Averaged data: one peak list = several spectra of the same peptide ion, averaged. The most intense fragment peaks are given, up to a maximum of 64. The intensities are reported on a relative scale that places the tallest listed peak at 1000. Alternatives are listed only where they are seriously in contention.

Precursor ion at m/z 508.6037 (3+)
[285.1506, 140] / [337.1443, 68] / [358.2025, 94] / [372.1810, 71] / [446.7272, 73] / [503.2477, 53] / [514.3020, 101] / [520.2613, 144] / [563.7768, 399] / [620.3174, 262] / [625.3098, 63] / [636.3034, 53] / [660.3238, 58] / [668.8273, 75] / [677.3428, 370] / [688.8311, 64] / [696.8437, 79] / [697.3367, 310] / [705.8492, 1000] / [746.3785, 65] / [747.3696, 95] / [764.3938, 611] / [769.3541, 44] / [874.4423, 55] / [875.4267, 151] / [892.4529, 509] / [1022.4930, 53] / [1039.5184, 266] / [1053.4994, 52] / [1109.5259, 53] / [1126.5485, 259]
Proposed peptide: IGNLSFQSYRPNK
How sure: near certain
PTMs: none | Theoretical neutral mass: 1522.7892 Da | From protein: Cytochrome f (petA, P46617)
Matched peaks:
705.8492 y12^2
764.3938 y6
892.4529 y7
563.7768 y9^2
677.3428 y11^2
697.3367 y12-NH3^2
1039.5184 y8
620.3174 y10^2
1126.5485 y9
875.4267 y7-NH3
520.2613 y8^2
285.1506 b3
514.3020 y4
747.3696 y6-NH3
358.2025 y3
696.8437 y12-H2O^2
668.8273 y11-NH3^2
446.7272 y7^2
372.1810 internal-GNLS
746.3785 y6-H2O
874.4423 y7-H2O
1109.5259 y9-NH3
1022.4930 y8-NH3

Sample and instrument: Sampled organism(s): Zea mays. Fragmented using CID.